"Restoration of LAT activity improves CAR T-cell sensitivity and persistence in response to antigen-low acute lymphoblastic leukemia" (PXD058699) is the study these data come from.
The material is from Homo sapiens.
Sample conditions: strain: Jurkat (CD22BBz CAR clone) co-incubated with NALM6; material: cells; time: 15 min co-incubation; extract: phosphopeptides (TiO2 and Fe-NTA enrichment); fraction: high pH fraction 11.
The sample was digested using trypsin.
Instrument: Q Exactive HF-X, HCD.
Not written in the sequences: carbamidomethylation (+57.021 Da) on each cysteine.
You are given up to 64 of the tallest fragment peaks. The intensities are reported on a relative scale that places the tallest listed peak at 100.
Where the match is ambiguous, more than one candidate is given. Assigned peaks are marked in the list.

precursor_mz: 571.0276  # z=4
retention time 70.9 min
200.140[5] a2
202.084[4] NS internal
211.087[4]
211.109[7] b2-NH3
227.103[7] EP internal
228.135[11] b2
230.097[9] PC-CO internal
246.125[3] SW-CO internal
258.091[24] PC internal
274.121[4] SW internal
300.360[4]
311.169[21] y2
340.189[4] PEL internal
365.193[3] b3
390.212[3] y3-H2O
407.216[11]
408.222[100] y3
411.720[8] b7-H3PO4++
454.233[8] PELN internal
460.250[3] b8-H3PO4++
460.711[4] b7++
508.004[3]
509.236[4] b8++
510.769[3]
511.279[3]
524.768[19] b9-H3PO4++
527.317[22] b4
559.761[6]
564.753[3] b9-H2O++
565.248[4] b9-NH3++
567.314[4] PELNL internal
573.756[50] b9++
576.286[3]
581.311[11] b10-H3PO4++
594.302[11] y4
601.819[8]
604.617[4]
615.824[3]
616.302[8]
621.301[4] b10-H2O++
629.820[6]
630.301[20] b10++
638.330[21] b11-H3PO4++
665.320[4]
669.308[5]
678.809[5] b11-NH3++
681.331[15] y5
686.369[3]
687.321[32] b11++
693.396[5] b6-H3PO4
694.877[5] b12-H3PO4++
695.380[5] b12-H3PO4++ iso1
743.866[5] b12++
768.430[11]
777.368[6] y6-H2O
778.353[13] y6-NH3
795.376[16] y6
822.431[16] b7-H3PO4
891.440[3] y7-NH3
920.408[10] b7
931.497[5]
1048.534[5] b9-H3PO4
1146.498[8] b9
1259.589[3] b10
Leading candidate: LNHR(+6.02)PS(+79.97)EPELNLNSWPCK(+4.03), high
Modified residues: a heavy SILAC label on R4, phosphorylation on S6 and a SILAC label on K18 | Theoretical neutral mass: 2280.0756 Da | Precursor mass error: +2.5 ppm | Cleavages seen: 13 of 17 | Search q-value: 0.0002 | Taxon: Homo sapiens | Precursor neutral mass: 2280.081 Da